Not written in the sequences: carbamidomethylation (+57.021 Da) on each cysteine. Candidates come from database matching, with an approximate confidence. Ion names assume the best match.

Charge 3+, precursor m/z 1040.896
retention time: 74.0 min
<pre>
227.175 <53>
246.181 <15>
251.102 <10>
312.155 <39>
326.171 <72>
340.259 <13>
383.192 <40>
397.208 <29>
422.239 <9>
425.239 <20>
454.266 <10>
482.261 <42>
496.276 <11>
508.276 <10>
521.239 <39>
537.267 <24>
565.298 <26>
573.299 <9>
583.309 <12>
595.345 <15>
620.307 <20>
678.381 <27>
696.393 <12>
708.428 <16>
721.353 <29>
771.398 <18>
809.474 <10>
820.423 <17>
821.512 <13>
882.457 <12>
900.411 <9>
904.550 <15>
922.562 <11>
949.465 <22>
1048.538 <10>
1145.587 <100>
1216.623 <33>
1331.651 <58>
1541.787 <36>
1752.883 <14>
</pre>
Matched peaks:
- y2+ +VK, 246.18
- y4+ +CD, 521.24
- y5+ +V, 620.31
- y6+ +T, 721.35
- y7+ +V, 820.42
- y8+ +E, 949.47
- y9+ +V, 1048.54
- y10+ +P, 1145.59
- y10++, 573.30
- y11+ +A, 1216.62
- y12+ +D, 1331.65
- y14+ +PI, 1541.79
- y14++, 771.40
- y16+ +PN, 1752.88
- b2+ +LL, 227.18
- b3+ +L, 340.26
- b8+, 821.51
- b9+ +T, 922.56
- b9-H2O+, 904.55
- int. PVD, 312.16
- int. PID, 326.17
- int. PVDA, 383.19
- int. PIDA, 397.21
- int. PNPI, 422.24
- int. LPVD, 425.24
- int. PVDAV, 482.26
- int. PNPID, 537.27
- int. PVDAVT, 583.31
Possible sequences:
  LLLPVDAVTIADFPNPIDAPVEVTVCDVK	confident, 99%
PTMs: only the fixed ones | Chemical formula: C142H230N32O44S | Theoretical neutral mass: 3119.6464 Da | Matched intensity: 83% | From protein: Phosphoglycerate kinase (pgk, C7GDN2) | Species: Roseburia intestinalis | Order not fixed by the main ion series: P4-V8, I10-F13, P14-N15, P16-I17, C26-D27, V28-K29

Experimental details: The specimen is from Roseburia intestinalis L1-82. The sample: strain: L1-82; genome: PRJNA30005; medium: YCFA with 0.5% glucose; time: mid-exponential phase. Enzyme used for proteolysis: trypsin. Setup: Q Exactive, HCD.